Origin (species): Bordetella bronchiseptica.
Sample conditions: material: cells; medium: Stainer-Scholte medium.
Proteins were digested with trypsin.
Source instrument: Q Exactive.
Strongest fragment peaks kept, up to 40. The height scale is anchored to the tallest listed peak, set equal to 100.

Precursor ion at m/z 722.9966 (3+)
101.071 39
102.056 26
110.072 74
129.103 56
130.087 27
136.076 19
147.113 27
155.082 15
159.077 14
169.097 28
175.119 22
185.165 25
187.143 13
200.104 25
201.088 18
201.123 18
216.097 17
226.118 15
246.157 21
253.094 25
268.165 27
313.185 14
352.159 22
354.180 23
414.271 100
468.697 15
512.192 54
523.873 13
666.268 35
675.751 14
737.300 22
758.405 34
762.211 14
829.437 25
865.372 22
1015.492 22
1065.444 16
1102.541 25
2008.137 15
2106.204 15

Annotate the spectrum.
101.071,imm. Q
102.056,imm. E
110.072,imm. H
129.103,y1-H2O
130.087,y1-NH3
147.113,y1
155.082,int. PG
159.077,int. AS
169.097,int. PA
200.104,int. AQ
201.088,int. AE
216.097,int. SQ
226.118,int. PGA
253.094,b2
268.165,int. PAV
352.159,b3
354.180,int. PGAQ
414.271,y4
468.697,b9^2+
512.192,b4
666.268,b6
737.300,b7
758.405,y7
829.437,y8
865.372,b8
1015.492,y10
1065.444,b10
1102.541,y11

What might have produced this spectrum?
HDVC(+57.02)PGAQAESGEASQEPAVK (confidence 99%)